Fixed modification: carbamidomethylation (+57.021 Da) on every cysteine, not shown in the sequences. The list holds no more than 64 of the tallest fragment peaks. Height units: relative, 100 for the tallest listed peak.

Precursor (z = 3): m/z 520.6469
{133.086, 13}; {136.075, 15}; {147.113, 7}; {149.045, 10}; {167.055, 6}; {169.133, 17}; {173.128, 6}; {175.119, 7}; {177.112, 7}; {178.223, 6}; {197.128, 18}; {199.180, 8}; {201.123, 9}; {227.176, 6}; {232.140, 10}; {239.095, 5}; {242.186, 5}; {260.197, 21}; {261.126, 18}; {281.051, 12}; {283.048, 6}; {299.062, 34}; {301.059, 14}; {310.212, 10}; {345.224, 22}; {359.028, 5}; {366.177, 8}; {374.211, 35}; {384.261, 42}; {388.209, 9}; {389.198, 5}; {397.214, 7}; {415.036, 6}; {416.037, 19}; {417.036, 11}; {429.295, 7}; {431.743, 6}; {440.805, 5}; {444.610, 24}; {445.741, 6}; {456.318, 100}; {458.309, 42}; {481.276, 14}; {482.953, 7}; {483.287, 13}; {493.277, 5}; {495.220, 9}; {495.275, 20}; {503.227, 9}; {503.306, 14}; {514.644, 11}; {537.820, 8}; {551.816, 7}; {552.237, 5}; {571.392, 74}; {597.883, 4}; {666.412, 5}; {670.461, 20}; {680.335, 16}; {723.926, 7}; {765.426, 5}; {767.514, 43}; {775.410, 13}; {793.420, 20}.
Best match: IDHQ[Deamidated]GKLPVLLLGR - confident
PTMs: deamidation on Q4
Chemical formula: C71H122N20O19
Calculated mass: 1558.9195 Da
Mass error: -0.4 ppm
Intensity explained: 54%
Bonds covered: 13 of 13
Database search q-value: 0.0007
Protein: Serine protease HTRA1 (HTRA1, Q92743)
Taxon: Homo sapiens
Observed mass: 1558.919 Da
Order not fixed by the main ion series: none
Annotation:
{133.086, 13} unknown; {136.075, 15} unknown; {147.113, 7} unknown; {149.045, 10} unknown; {167.055, 6} unknown; {169.133, 17} int. PV-CO; {173.128, 6} unknown; {175.119, 7} y(1)+; {177.112, 7} unknown; {178.223, 6} unknown; {197.128, 18} int. PV; {199.180, 8} int. LL-CO; {201.123, 9} a(2)+; {227.176, 6} int. LL; {232.140, 10} y(2)+; {239.095, 5} unknown; {242.186, 5} int. KL; {260.197, 21} unknown; {261.126, 18} unknown; {281.051, 12} unknown; {283.048, 6} unknown; {299.062, 34} unknown; {301.059, 14} unknown; {310.212, 10} int. LPV; {345.224, 22} y(3)+; {359.028, 5} unknown; {366.177, 8} b(3)+; {374.211, 35} unknown; {384.261, 42} y(7)++; {388.209, 9} b(7)-H2O++; {389.198, 5} unknown; {397.214, 7} b(7)++; {415.036, 6} unknown; {416.037, 19} unknown; {417.036, 11} unknown; {429.295, 7} unknown; {431.743, 6} unknown; {440.805, 5} y(8)++; {444.610, 24} y(12)+++; {445.741, 6} b(8)++; {456.318, 100} unknown; {458.309, 42} y(4)+; {481.276, 14} unknown; {482.953, 7} y(13)+++; {483.287, 13} unknown; {493.277, 5} unknown; {495.220, 9} b(4)+; {495.275, 20} b(9)++; {503.227, 9} unknown; {503.306, 14} unknown; {514.644, 11} parent-H2O+++; {537.820, 8} unknown; {551.816, 7} b(10)++; {552.237, 5} b(5)+; {571.392, 74} y(5)+; {597.883, 4} y(11)++; {666.412, 5} y(12)++; {670.461, 20} y(6)+; {680.335, 16} b(6)+; {723.926, 7} y(13)++; {765.426, 5} a(7)+; {767.514, 43} y(7)+; {775.410, 13} b(7)-H2O+; {793.420, 20} b(7)+.

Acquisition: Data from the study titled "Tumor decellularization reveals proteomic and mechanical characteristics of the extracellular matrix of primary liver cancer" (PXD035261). The sample is from Homo sapiens. Protease for the digest: trypsin. Fragment spectra were generated by HCD and measured on Orbitrap Fusion Lumos.